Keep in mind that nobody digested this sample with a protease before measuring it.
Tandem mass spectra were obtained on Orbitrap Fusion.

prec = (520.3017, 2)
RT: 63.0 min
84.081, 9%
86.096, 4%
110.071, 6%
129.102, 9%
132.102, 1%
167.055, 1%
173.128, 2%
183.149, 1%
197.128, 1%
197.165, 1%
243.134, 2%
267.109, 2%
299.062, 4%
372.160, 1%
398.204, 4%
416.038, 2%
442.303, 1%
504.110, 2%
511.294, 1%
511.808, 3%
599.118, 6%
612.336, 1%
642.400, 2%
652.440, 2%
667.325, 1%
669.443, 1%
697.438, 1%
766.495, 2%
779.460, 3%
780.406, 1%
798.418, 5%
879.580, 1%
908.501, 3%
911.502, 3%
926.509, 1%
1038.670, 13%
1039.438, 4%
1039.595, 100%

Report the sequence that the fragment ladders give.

From precursor m/z 520.3017 and charge 2+, the neutral mass comes to 1038.589 Da.

The y series is read from the C-terminus and starts from water plus a proton (19.018):
y1 132.102: +113.084 = L/I
y3 398.204: +266.102 = a gap that may be E + H (this step gives no order)
y4 511.294: +113.090 = L/I
y5 612.336: +101.042 = T
y6 798.418: +186.082 = W
y7 911.502: +113.084 = L/I
From the last y ion to the whole peptide (MH+): 128.09 = K

b-ion series, N-terminus onward, starting at 1.007 (a proton):
b ion 642.400: +641.393 = unidentified residues
b ion 779.460: +137.060 = H
b ion 908.501: +129.041 = E
From the end of the b ladder to the whole peptide (MH+, less water): 113.08 = L/I

The peptide comes out as KLWTIHEL, calculated mass 1038.586 Da. The steps do not tell L from I, so the letters chosen there are not shown by the ladders.

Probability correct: 99%
Annotation:
* 84.081 = imm K-NH3
* 86.096 = imm L/I
* 110.071 = imm H
* 132.102 = y1
* 243.134 = y2-H2O
* 398.204 = y3
* 511.294 = y4
* 612.336 = y5
* 642.400 = b5
* 779.460 = b6
* 780.406 = y6-H2O
* 798.418 = y6
* 908.501 = b7
* 911.502 = y7
* 1039.595 = prec